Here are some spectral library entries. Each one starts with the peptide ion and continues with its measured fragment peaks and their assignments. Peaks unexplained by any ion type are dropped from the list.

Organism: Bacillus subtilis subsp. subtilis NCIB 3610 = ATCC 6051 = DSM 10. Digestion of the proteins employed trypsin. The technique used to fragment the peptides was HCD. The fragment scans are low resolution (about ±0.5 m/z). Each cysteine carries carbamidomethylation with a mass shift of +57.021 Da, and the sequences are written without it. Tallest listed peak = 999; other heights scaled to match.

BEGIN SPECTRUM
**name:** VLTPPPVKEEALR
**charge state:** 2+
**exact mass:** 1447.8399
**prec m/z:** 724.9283
ProductMz;Abundance;annotation
213.12;328;b2
270.21;72;y2-H2O
296.21;119;b3-H2O
314.18;125;b3
359.32;83;y3
393.07;102;b4-H2O
411.20;73;b4
471.39;357;y8^2
519.90;999;y9^2
568.17;414;y10^2
605.21;74;b6
618.86;125;y11^2
715.92;119;precursor-H2O^2
745.30;90;y6
844.38;76;y7
941.58;493;y8
942.58;81;y8 iso1
1038.48;504;y9
1039.52;264;y9 iso1
1135.52;267;y10
1136.52;222;y10 iso1
END SPECTRUM
Estimated confidence: very high